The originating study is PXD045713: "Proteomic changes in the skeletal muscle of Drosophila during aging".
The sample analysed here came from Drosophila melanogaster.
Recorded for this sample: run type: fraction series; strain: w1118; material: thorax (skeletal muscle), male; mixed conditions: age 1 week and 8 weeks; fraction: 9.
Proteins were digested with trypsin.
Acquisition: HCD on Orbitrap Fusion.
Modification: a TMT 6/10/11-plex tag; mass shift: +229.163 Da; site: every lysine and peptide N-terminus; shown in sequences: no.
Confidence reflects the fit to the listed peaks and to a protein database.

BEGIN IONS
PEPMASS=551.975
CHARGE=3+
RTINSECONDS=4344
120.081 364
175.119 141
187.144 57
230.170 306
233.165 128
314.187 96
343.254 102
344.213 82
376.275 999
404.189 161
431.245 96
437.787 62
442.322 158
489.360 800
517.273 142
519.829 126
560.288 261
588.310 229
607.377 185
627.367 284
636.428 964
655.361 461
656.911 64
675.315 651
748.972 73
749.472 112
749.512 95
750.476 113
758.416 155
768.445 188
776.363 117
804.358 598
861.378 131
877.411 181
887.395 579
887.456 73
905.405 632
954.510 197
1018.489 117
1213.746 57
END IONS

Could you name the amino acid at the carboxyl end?
It is lysine (K).

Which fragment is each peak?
{"immonium F": 120.081, "intact tag": 230.170, "b(1)": 344.213, "y(1)": 376.275, "b(2)": 431.245, "y(2)": 489.360, "b(3)": 560.288, "y(3)": 636.428, "b(4)": 675.315, "y(4)": 749.512, "a(5)": 776.363, "b(5)": 804.358, "a(6)": 877.411, "b(6)-H2O": 887.395, "b(6)": 905.405, "b(7)": 1018.489}

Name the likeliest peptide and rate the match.
NSEDETIFLK
Estimated confidence: 0.99

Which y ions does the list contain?
y1, y2, y3 and y4.